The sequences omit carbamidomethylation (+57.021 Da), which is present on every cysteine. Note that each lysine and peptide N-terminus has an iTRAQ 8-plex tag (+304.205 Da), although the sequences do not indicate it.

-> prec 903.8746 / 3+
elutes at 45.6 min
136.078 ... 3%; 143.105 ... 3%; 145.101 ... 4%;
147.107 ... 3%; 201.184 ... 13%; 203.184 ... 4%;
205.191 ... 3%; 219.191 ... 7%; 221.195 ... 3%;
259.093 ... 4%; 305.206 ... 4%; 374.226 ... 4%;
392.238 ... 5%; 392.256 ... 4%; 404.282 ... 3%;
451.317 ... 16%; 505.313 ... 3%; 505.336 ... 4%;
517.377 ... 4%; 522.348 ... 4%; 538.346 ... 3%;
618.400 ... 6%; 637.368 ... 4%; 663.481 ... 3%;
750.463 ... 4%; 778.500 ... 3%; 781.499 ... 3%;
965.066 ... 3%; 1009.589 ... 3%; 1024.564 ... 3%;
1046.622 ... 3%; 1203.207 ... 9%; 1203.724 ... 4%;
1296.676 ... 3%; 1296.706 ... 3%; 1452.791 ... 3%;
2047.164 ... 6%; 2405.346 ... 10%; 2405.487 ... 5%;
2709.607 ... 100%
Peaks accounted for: 136.078 is Y immonium, 392.238 is b1, 451.317 is y1, 505.336 is b2, 663.481 is y3, 778.500 is y4, 965.066 is y15²⁺, 1009.589 is b6, 1046.622 is y16²⁺, 1296.706 is b9, 1452.791 is b10, 2047.164 is b16, 2709.607 is prec
Putative IDs:
1) SLLYVETADRPGLLVDLVK - 99%
PTMs: only the fixed ones | Calculated mass: 2708.5938 Da | Precursor mass error: +3.0 ppm | Intensity explained: 56% | Backbone bonds with an ion: 10 of 18 | Neutral mass: 2708.602 Da

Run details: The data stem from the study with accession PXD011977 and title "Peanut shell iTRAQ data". Sample species: Arachis hypogaea. Sample details: run type: fraction series; material: shell; extract: high-pH reversed-phase peptide fraction; itraq channels: mixed treatment conditions. Digestion of the proteins employed trypsin. The measurements were made on TripleTOF 5600.